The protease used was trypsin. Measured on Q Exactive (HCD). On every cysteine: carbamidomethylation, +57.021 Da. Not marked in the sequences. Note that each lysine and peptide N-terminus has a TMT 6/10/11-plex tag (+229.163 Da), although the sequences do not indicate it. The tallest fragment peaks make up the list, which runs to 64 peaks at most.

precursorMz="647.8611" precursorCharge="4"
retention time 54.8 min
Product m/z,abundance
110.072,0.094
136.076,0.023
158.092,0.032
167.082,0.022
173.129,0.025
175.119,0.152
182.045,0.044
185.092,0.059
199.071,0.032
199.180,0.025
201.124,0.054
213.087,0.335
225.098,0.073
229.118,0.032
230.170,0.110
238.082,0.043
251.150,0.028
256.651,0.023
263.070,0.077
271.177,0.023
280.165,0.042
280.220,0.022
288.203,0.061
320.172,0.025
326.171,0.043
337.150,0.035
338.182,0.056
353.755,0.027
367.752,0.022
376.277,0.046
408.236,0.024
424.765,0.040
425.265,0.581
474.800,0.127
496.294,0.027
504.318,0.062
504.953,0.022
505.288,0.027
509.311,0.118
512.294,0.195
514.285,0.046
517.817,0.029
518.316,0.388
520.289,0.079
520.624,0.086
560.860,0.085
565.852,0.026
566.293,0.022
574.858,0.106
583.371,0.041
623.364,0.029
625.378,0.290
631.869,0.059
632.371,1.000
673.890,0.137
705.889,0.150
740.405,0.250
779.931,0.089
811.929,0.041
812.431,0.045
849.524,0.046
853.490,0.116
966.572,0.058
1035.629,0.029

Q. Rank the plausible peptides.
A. KFDVSIDM(+15.99)PDLLDISHLR
Certainty: confident, 99%

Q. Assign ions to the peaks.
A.
- b7++, 632.371
- y3+, 425.265
- b5++, 518.316
- int. PD, 213.087
- y5+, 625.378
- y6+, 740.405
- y4+, 512.294
- y1+, 175.119
- b8++, 705.889
- b4++, 474.800
- b5-H2O++, 509.311
- y7+, 853.490
- tag ion, 230.170
- b6++, 574.858
- H immonium, 110.072
- int. DM(+15.99), 263.070
- int. SH, 225.098
- y2+, 288.203
- int. PD-CO, 185.092
- y8+, 966.572
- int. ISH, 338.182
- int. SI, 201.124
- b3+, 849.524
- b10++ 13C, 812.431
- int. PDL, 326.171
- b10++, 811.929
- y1-NH3+, 158.092
- int. ID, 229.118
- b7-H2O++, 623.364
- b5+, 1035.629
- int. HL, 251.150
- b6-H2O++, 565.852
- int. ISH-H2O, 320.172
- int. SI-CO, 173.129
- y3-NH3+, 408.236
- y4++, 256.651
- y2-NH3+, 271.177
- b2++, 367.752

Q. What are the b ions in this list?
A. b2, b3, b4, b5, b6, b7, b8 and b10.